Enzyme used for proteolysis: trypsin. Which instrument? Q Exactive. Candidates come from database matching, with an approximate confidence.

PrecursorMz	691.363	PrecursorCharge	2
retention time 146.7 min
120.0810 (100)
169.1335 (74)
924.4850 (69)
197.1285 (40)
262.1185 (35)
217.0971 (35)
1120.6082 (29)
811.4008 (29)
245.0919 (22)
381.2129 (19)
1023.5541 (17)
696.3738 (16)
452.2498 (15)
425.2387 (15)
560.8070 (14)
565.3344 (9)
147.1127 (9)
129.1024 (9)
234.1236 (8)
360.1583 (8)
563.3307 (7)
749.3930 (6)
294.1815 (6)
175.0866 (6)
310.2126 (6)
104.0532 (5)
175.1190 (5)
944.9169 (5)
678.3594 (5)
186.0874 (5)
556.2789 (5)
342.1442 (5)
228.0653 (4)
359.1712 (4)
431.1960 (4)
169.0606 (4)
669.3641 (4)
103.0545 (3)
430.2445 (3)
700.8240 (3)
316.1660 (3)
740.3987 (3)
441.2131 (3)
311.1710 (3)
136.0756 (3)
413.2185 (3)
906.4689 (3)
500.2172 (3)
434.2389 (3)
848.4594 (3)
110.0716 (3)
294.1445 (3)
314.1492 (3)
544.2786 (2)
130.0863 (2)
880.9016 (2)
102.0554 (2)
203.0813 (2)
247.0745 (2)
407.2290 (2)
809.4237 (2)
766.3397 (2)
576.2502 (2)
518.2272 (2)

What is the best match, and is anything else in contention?
FNPVLDMLASFK - almost certain

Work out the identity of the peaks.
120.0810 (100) imm(F)
169.1335 (74) int(PV-CO)
924.4850 (69) y8
197.1285 (40) int(PV)
262.1185 (35) b2
217.0971 (35) none
1120.6082 (29) y10
811.4008 (29) y7
245.0919 (22) b2-NH3
381.2129 (19) y3
1023.5541 (17) y9
696.3738 (16) y6
452.2498 (15) y4
425.2387 (15) int(PVLD)
560.8070 (14) y10(2+)
565.3344 (9) y5
147.1127 (9) y1
129.1024 (9) y1-H2O
234.1236 (8) a2
360.1583 (8) int(LDM)
563.3307 (7) none
749.3930 (6) none
294.1815 (6) y2
175.0866 (6) none
310.2126 (6) int(PVL)
104.0532 (5) imm(M)
175.1190 (5) none
944.9169 (5) none
678.3594 (5) y6-H2O
186.0874 (5) none
556.2789 (5) int(PVLDM)
342.1442 (5) b3-NH3
228.0653 (4) none
359.1712 (4) b3
431.1960 (4) int(DMLA)
169.0606 (4) none
669.3641 (4) int(PVLDML)
103.0545 (3) none
430.2445 (3) none
700.8240 (3) none
316.1660 (3) int(MLA)
740.3987 (3) none
441.2131 (3) b4-NH3
311.1710 (3) int(NPV)
136.0756 (3) none
413.2185 (3) none
906.4689 (3) y8-H2O
500.2172 (3) none
434.2389 (3) y4-H2O
848.4594 (3) none
110.0716 (3) none
294.1445 (3) none
314.1492 (3) none
544.2786 (2) none
130.0863 (2) y1-NH3
880.9016 (2) none
102.0554 (2) none
203.0813 (2) none
247.0745 (2) int(DM)
407.2290 (2) none
809.4237 (2) none
766.3397 (2) none
576.2502 (2) none
518.2272 (2) none

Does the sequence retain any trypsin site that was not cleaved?
No.